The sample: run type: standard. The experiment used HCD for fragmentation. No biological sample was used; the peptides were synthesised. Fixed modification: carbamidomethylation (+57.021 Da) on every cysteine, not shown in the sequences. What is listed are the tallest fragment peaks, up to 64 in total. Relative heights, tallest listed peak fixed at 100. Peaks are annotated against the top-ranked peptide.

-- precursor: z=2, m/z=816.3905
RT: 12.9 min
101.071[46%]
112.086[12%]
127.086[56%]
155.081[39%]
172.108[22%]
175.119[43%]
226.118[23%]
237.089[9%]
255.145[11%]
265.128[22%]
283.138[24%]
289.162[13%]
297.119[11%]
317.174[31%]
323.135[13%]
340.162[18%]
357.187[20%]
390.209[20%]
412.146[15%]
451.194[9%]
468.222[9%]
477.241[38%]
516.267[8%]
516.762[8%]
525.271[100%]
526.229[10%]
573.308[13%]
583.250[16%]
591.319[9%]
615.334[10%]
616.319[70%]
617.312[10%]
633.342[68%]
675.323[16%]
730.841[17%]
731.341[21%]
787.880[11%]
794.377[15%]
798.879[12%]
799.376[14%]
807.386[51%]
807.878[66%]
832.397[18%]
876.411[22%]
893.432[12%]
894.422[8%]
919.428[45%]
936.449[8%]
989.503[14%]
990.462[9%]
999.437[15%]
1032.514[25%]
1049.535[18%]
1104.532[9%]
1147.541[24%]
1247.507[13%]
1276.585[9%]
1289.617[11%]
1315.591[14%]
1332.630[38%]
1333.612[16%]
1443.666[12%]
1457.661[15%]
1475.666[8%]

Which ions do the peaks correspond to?
m/z 175.119: y1 +R
m/z 289.162: y2 +N
m/z 390.209: y3 +T
m/z 633.342: y5 +SR
m/z 936.449: y8 +STD
m/z 1049.535: y9 +L
m/z 525.271: y9++
m/z 675.323: y12++ +GQD
m/z 787.880: y14++ +PQ
m/z 155.081: b2 +GP
m/z 283.138: b3 +Q
m/z 340.162: b4 +G
m/z 468.222: b5 +Q
m/z 583.250: b6 +D
m/z 999.437: b10
m/z 1457.661: b14
m/z 615.334: y5-H2O
m/z 616.319: y5-NH3
m/z 731.341: y6-NH3
m/z 832.397: y7-NH3
m/z 919.428: y8-NH3
m/z 1032.514: y9-NH3
m/z 516.267: y9-H2O++
m/z 516.762: y9-NH3++
m/z 1147.541: y10-NH3
m/z 730.841: y13-NH3++
m/z 265.128: b3-H2O
m/z 323.135: b4-NH3
m/z 451.194: b5-NH3
m/z 127.086: a2
m/z 255.145: a3
m/z 807.386: p-H2O++
m/z 807.878: p-NH3++
m/z 226.118: int(PQ)
m/z 526.229: int(PQGQD)
m/z 101.071: immonium Q
m/z 112.086: immonium R-NH3

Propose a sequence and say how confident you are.
GPQGQDLSTDSRTNR (almost certain, 99%)

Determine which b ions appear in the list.
b2, b3, b4, b5, b6, b10 and b14.

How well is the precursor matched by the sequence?
Error in ppm: +0.3 (calculated m/z 816.3902).